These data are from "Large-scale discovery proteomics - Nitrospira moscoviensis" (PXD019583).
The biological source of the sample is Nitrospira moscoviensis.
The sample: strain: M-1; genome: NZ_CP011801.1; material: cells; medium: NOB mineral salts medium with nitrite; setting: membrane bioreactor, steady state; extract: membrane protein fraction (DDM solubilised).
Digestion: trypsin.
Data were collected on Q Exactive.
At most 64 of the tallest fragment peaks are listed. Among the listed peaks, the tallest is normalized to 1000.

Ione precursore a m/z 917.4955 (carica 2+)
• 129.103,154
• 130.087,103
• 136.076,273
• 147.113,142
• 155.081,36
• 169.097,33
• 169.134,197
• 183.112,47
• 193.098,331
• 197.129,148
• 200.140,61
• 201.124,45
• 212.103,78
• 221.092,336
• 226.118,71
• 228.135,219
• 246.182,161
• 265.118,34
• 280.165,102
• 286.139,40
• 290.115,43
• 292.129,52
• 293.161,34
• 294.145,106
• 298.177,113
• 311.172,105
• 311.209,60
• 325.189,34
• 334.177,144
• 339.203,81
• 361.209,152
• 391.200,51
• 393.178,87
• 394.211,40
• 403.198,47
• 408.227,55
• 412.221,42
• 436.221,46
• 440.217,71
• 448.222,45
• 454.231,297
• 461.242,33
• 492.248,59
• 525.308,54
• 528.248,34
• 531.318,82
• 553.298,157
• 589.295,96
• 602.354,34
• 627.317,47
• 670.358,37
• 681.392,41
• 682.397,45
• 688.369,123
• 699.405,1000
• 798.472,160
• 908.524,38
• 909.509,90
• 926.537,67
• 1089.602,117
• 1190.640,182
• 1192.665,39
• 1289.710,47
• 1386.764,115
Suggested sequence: GYINPVTYQVPAGIDVK [99%]
Modified residues: none; Chemical formula: C85H132N20O25; Monoisotopic mass: 1832.9672 Da; Share of listed intensity explained: 90%; Bonds covered: 14 of 16; Organism: Nitrospira moscoviensis; Residues whose order the peaks leave open: G1-Y2, G13-I14
Fragment annotation: {"y1-H2O": 129.10, "y1-NH3": 130.09, "Imm-Y": 136.08, "y1": 147.11, "int. PA": 169.10, "int. PV-CO": 169.13, "int. VT-H2O": 183.11, "a2": 193.10, "int. PV": 197.13, "int. IN-CO": 200.14, "int. VT": 201.12, "int. NP": 212.10, "b2": 221.09, "int. PAG": 226.12, "int. IN": 228.14, "y2": 246.18, "int. TY": 265.12, "int. PVT-H2O": 280.17, "int. GID": 286.14, "int. YQ": 292.13, "int. PVT": 298.18, "int. NPV": 311.17, "int. INP": 325.19, "b3": 334.18, "int. PAGI": 339.20, "y3": 361.21, "int. YIN": 391.20, "int. TYQ": 393.18, "int. NPVT": 412.22, "b4": 448.22, "int. PAGID": 454.23, "int. PVTY": 461.24, "int. VTYQ": 492.25, "b5-NH3": 528.25, "y5": 531.32, "int. PAGIDV": 553.30, "int. PVTYQ": 589.30, "y6": 602.35, "b6-NH3": 627.32, "y7-H2O": 681.39, "int. PVTYQV": 688.37, "y7": 699.41, "y8": 798.47, "y9-H2O": 908.52, "y9-NH3": 909.51, "y9": 926.54, "y10": 1089.60, "y11": 1190.64, "y12": 1289.71, "y13": 1386.76}